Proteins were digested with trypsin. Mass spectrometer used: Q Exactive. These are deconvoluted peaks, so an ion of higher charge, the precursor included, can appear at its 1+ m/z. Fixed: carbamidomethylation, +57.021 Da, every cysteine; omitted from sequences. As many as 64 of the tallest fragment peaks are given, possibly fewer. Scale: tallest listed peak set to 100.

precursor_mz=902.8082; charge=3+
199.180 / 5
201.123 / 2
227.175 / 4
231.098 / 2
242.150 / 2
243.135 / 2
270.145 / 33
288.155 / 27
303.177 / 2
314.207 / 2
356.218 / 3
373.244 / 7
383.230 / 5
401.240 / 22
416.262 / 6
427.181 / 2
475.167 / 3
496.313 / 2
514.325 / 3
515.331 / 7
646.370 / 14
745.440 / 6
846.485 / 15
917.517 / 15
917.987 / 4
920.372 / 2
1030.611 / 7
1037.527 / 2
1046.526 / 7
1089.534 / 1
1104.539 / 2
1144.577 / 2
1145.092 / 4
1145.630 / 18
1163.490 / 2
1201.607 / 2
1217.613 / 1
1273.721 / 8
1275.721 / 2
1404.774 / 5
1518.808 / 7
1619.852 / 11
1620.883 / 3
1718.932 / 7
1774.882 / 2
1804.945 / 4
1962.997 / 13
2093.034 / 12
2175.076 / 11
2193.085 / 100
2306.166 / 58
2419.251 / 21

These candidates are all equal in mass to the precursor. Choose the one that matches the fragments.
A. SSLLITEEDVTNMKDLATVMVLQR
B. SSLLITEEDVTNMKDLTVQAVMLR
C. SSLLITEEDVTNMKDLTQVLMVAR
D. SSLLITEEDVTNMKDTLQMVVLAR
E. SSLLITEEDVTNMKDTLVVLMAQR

The peptide is SSLLITEEDVTNMKDLATVMVLQR (A). The number of matched b and y ions is 22 for A, 17 for B, 16 for C, 15 for D and 16 for E.

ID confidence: almost certain
Fragment assignments: 199.18 [internal LL-CO], 201.12 [internal SL], 227.18 [internal LL], 231.10 [internal TE], 242.15 [internal LQ], 270.15 [b3-H2O], 288.16 [b3], 303.18 [y2], 314.21 [internal SLL], 373.24 [a4], 383.23 [b4-H2O], 401.24 [b4], 416.26 [y3], 475.17 [internal TEED], 496.31 [b5-H2O], 514.33 [b5], 515.33 [y4], 646.37 [y5], 745.44 [y6], 846.49 [y7], 917.52 [y8], 1030.61 [y9], 1037.53 [y18-H2O(2+)], 1046.53 [y18(2+)], 1144.58 [y20-H2O(2+)], 1145.09 [y20-NH3(2+)], 1145.63 [y10], 1201.61 [y21-NH3(2+)], 1273.72 [y11], 1404.77 [y12], 1518.81 [y13], 1619.85 [y14], 1718.93 [y15], 1963.00 [y17], 2175.08 [b20-NH3], 2193.09 [y19], 2306.17 [y20], 2419.25 [y21]